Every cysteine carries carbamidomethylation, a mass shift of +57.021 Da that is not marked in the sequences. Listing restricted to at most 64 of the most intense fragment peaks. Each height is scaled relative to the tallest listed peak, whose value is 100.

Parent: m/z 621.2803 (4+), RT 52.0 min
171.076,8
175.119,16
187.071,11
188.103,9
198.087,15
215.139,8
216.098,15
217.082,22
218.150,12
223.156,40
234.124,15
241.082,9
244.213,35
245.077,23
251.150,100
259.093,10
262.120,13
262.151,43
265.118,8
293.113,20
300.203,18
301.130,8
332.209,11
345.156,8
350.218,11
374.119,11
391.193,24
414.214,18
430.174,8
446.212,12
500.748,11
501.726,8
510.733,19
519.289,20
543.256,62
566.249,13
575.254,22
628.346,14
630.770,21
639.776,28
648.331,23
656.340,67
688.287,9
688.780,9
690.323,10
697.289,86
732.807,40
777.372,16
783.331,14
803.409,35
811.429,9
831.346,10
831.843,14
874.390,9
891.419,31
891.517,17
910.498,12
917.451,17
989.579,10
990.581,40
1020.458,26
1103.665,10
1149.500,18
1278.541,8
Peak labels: {"y(1)": 175.119, "int. AD": 187.071, "int. NT-28": 188.103, "int. NT-18": 198.087, "int. NT": 216.098, "int. ES": 217.082, "a(2)": 223.156, "int. FN-28": 234.124, "int. EE-18": 241.082, "int. DE": 245.077, "b(2)": 251.150, "int. EE": 259.093, "int. FN": 262.120, "y(2)": 262.151, "int. YE-28": 265.118, "int. YE": 293.113, "int. HY": 301.130, "int. DEE": 374.119, "y(3)": 391.193, "b(3)": 414.214, "int. HYE": 430.174, "y(7)^2+": 446.212, "b(8)-18^2+": 500.748, "y(8)-18^2+": 501.726, "y(8)^2+": 510.733, "y(4)": 519.289, "b(4)": 543.256, "y(9)-18^2+": 566.249, "y(9)^2+": 575.254, "a(5)": 628.346, "y(10)-18^2+": 630.770, "y(10)^2+": 639.776, "y(5)": 648.331, "b(5)": 656.340, "y(11)-18^2+": 688.287, "y(11)-17^2+": 688.780, "y(11)^2+": 697.289, "y(12)^2+": 732.807, "y(6)": 777.372, "y(13)^2+": 783.331, "b(6)": 803.409, "y(14)-18^2+": 831.346, "y(14)-17^2+": 831.843, "y(7)-17": 874.390, "y(7)": 891.419, "b(7)": 917.451, "y(8)": 1020.458, "y(9)": 1149.500, "y(10)": 1278.541}
Proposed peptides: {"IHYEIFNTADEEENEEKESR": "high, 99%"}
Molecular formula: C105H156N28O42
Monoisotopic mass: 2481.0932 Da
Explained intensity: 84%
Bond coverage: 18 of 19
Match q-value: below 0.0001
Residues the ladder does not order: I1-H2

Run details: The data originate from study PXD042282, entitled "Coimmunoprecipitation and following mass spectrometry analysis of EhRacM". The specimen is from Entamoeba histolytica HM-1:IMSS. Proteins were subjected to digestion with trypsin. Data acquired on Orbitrap Fusion Lumos.